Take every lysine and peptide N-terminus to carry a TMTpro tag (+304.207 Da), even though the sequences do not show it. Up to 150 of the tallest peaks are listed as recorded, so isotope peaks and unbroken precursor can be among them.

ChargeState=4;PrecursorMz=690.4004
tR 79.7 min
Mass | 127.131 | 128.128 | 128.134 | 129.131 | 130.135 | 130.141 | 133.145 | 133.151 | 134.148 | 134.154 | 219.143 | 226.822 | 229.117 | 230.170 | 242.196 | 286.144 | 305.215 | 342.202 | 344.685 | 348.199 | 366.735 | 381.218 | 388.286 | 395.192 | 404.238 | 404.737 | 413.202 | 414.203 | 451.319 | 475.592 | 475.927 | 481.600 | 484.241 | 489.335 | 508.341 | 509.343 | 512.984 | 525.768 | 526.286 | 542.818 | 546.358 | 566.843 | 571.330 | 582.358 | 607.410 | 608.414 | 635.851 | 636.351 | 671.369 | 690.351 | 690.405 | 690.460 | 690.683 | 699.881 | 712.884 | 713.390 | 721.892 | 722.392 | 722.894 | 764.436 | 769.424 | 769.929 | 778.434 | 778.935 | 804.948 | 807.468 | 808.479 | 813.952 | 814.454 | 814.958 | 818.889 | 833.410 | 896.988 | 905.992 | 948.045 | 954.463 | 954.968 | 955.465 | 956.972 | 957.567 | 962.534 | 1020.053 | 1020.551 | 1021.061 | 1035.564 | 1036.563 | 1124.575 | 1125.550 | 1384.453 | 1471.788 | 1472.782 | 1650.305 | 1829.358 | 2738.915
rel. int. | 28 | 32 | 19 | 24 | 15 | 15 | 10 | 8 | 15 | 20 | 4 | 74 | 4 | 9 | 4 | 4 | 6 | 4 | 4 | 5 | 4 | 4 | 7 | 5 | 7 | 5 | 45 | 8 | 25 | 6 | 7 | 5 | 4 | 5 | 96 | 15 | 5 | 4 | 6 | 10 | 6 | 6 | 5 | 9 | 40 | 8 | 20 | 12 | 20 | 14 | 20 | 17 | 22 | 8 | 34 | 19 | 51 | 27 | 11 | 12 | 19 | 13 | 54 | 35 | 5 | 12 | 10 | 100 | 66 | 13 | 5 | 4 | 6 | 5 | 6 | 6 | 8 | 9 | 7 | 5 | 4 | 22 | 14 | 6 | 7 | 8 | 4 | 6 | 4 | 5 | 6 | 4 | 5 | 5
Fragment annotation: 451.32 y1 +K, 508.34 y2 +G, 607.41 y3 +V, 566.84 y8^2, 542.82 b3^2 +W[+31.9898]KE, 571.33 b4^2 +G, 635.85 b5^2 +E, 671.37 b6^2 +A, 721.89 b7^2 +T, 778.43 b8^2 +L, 813.95 b9^2 +A, 905.99 b11^2 +PS, 962.53 b12^2 +L, 1020.05 b13^2 +D, 712.88 b7-18^2, 769.42 b8-18^2, 804.95 b9-18^2, 896.99 b11-18^2, 690.41 precursor^4, 229.12 internal LD, 342.20 internal LDL, 413.20 internal PSLD, 526.29 internal PSLDL, 305.22 tag ion, 127.13 tag reporter, 128.13 tag reporter, 128.13 tag reporter, 129.13 tag reporter, 130.14 tag reporter, 130.14 tag reporter, 133.15 tag reporter, 133.15 tag reporter, 134.15 tag reporter, 134.15 tag reporter, 414.20 internal PSLD iso1, 509.34 y2 iso1, 608.41 y3 iso1, 636.35 b5^2 iso1, 713.39 b7-18^2 iso1, 722.39 b7^2 iso1, 722.89 b7^2 iso2, 769.93 b8-18^2 iso1, 778.94 b8^2 iso1, 814.45 b9^2 iso1, 814.96 b9^2 iso2, 1020.55 b13^2 iso1, 1021.06 b13^2 iso2
Assignment: W[+31.9898]KEGEATLAPSLDLVGK (strong, 90%)
Mods: dioxidation on W1 | Precursor mass error: -0.3 ppm | Explained intensity: 73% | Cleavages seen: 13 of 16 | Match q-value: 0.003 | Order taken from the database: W1-E3, P10-S11

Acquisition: The digestion used trypsin. Mass spectrometer used: Orbitrap Fusion Lumos.